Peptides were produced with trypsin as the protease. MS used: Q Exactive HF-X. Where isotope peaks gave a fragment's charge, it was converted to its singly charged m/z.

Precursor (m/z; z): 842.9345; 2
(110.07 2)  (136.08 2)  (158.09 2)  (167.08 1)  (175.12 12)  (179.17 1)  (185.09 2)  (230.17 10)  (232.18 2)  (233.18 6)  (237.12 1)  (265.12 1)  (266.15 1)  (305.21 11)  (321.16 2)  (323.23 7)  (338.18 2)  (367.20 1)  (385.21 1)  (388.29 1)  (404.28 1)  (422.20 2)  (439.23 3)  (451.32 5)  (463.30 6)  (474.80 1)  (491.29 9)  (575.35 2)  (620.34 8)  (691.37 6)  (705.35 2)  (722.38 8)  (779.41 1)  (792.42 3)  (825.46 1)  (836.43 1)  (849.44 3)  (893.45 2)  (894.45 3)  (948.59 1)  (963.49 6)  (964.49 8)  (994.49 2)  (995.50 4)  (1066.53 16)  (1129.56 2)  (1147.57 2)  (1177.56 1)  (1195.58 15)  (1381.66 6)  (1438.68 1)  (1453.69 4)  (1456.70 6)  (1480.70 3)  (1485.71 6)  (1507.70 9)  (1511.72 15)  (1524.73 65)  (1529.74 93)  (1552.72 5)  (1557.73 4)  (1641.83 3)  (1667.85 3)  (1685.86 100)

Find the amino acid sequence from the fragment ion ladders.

With a charge of 2+, the precursor at m/z 842.9345 amounts to 1683.854 Da as a neutral molecule.

The y ladder begins at 19.018 (water plus a proton) and is read from the C-terminus:
y1 175.12: +156.10 = R
y2 338.18: +163.06 = Y
y3 439.23: +101.05 = T
y 722.38: +283.15 = tentatively P + W, order unknown
y 836.43: +114.05 = N
y 893.45: +57.02 = G
y 994.49: +101.04 = T
Delta (MH+ - last y): 690.37 = a stretch that the mass alone does not identify

b-ion series, N-terminus onward, starting at 1.007 (a proton):
b1 491.29: +490.28 = W with the terminal +304.21
b2 620.34: +129.05 = E
b3 691.37: +71.03 = A
b4 792.42: +101.05 = T
b5 849.44: +57.02 = G
b6 963.49: +114.05 = N
b8 1147.57: +184.08 = tentatively P + S, order unknown

Joining the ladders at b 1147.57 and y 439.23: 99.07 = V

Reading, N- to C-terminus: [TMTpro]-WEATGN{184.08}VTYR (unresolved stretches are given as masses).

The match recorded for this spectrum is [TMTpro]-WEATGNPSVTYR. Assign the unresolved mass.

184.08 Da is PS, whose residues add up to 184.085.
Calculated mass 1683.854 Da; observed 1683.854 Da.

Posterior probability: 0.99
Peak labels: Imm-Y (136.08), y(1)-NH3+ (158.09), y(1)+ (175.12), cleaved tag (305.21), y(2)-NH3+ (321.16), y(2)+ (338.18), y(3)-NH3+ (422.20), y(3)+ (439.23), a(1)+ (463.30), b(1)+ (491.29), b(2)+ (620.34), b(3)+ (691.37), y(6)-NH3+ (705.35), y(6)+ (722.38), b(4)+ (792.42), y(7)+ (836.43), b(5)+ (849.44), y(8)+ (893.45), y(8)+ M+1 (894.45), b(6)+ (963.49), y(9)+ (994.49), b(8)-H2O+ (1129.56), b(8)+ (1147.57)